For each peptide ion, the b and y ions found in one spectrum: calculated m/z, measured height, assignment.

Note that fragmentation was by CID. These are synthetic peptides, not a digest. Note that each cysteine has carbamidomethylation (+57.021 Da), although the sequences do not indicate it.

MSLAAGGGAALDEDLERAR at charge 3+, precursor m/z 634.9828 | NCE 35
715.355[100] [y14++]
786.392[59] [y16++]
842.934[40] [y17++]
886.450[28] [y18++]
686.844[19] [y13++]
474.238[7] [b5]
658.334[7] [y12++]
403.201[6] [b4]
829.396[6] [b17++]
594.304[4] [y10++]
759.411[4] [y6]
332.164[3] [b3]
558.786[3] [y9++]
588.281[3] [b7]
219.080[2] [b2]
444.730[2] [y7++]
502.244[2] [y8++]
531.260[2] [b6]
787.377[1] [b10]

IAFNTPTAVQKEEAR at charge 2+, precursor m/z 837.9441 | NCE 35
1128.601[100] [y10]
745.388[21] [b7]
760.395[14] [y6]
781.402[14] [y14++]
816.425[14] [b8]
672.349[13] [y12++]
564.804[11] [y10++]
615.328[11] [y11++]
859.463[11] [y7]
632.336[10] [y5]
1229.648[10] [y11]
504.241[8] [y4]
547.287[8] [b5]
1429.732[8] [b13]
930.500[7] [y8]
375.199[6] [y3]
246.156[5] [y2]
1031.548[5] [y9]
1343.691[5] [y12]
750.888[4] [b14++]
715.370[3] [b13++]
915.493[3] [b9]
1300.690[3] [b12]
446.240[2] [b4]
586.327[2] [b11++]
1500.769[2] [b14]
1043.552[1] [b10]

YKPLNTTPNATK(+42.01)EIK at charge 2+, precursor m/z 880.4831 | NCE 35
734.904[100] [y13++]
942.525[54] [y8]
1468.801[27] [y13]
1043.573[17] [y9]
1258.664[14] [y11]
1144.621[13] [y10]
818.441[8] [b7]
717.393[6] [b6]
292.166[5] [b2]
660.393[4] [y5]
798.951[3] [y14++]
1371.748[3] [y12]
1500.769[3] [b13]
559.345[2] [y4]
616.345[2] [b5]
731.430[2] [y6]
750.888[2] [b13++]
807.430[2] [b14++]
845.473[2] [y7]
389.239[1] [y3]
629.836[1] [y11++]
1029.536[1] [b9]
1100.573[1] [b10]
1613.853[1] [b14]

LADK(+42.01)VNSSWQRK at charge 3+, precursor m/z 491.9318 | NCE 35
645.333[100] [y10++]
680.852[43] [y11++]
502.767[10] [y8++]
587.820[10] [y9++]
185.128[9] [b2]
453.233[7] [y7++]
470.261[3] [b4]
300.155[2] [b3]
385.706[2] [b7++]
431.272[2] [y3]
569.329[2] [b5]
617.352[2] [y4]
396.212[1] [y6++]
664.341[1] [b11++]

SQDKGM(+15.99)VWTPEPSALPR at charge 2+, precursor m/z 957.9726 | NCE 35
866.473[100] [y8]
640.378[57] [y6]
1153.600[57] [y10]
967.521[49] [y9]
948.424[35] [b8]
1049.472[24] [b9]
1275.567[22] [b11]
1456.725[22] [y13]
762.345[19] [b7]
1252.668[19] [y11]
792.914[16] [y14++]
850.427[16] [y15++]
663.277[8] [b6]
1643.773[8] [b15]
914.457[5] [y16++]
1399.704[5] [y12]
385.256[3] [y3]
516.241[3] [b5]
769.420[3] [y7]

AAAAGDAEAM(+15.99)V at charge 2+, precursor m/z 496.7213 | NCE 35
875.356[100] [b10]
465.201[79] [y4]
728.321[47] [b9]
336.159[44] [y3]
657.284[41] [b8]
457.204[40] [b6]
536.238[37] [y5]
708.287[37] [y7]
265.122[26] [y2]
528.241[26] [b7]
779.324[25] [y8]
214.119[16] [b3]
285.156[15] [b4]
850.361[9] [y9]
651.265[7] [y6]
342.177[6] [b5]
143.081[1] [b2]

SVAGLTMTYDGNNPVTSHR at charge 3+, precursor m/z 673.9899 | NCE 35
917.431[100] [y17++]
796.860[30] [y14++]
881.912[21] [y16++]
746.336[10] [y13++]
853.402[7] [y15++]
630.292[6] [y11++]
428.250[2] [b5]
491.247[2] [y9++]
680.816[2] [y12++]
258.145[1] [b3]
300.167[1] [y5++]
529.298[1] [b6]
660.339[1] [b7]
696.379[1] [y6]

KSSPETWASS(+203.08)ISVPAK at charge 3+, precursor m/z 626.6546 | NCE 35
501.303[100] [y5]
315.203[85] [y3]
414.271[85] [y4]
614.387[53] [y6]
689.330[38] [b11++]
444.217[35] [b8++]
732.846[31] [b12++]
788.399[28] [y13++]
531.787[18] [y9++]
887.426[18] [b8]
782.380[16] [b13++]
487.733[15] [b9++]
816.389[15] [b7]
830.907[15] [b14++]
991.531[14] [y8]
529.262[13] [b5]
496.269[12] [y8++]
866.425[11] [b15++]
400.219[9] [b4]
675.351[9] [y11++]
974.458[8] [b9]
408.698[7] [b7++]
904.499[7] [y7]
452.753[6] [y7++]
1062.568[6] [y9]
831.915[5] [y14++]
218.150[4] [y2]
632.788[4] [b10++]
303.166[3] [b3]
307.697[3] [y6++]
251.155[2] [y5++]
875.431[2] [y15++]
200.613[1] [b4++]
216.134[1] [b2]

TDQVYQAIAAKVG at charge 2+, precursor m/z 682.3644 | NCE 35
644.848[100] [b12++]
1061.526[51] [b10]
595.314[45] [b11++]
919.452[32] [b8]
607.272[29] [b5]
920.520[28] [y9]
445.277[23] [y5]
631.841[20] [y12++]
303.203[16] [y3]
990.489[14] [b9]
806.368[13] [b7]
1189.621[13] [b11]
558.361[12] [y6]
629.398[12] [y7]
444.209[11] [b4]
574.327[11] [y11++]
374.240[8] [y4]
735.331[7] [b6]
757.457[6] [y8]
1019.588[4] [y10]
345.140[3] [b3]
510.298[3] [y10++]
1147.647[2] [y11]
460.764[1] [y9++]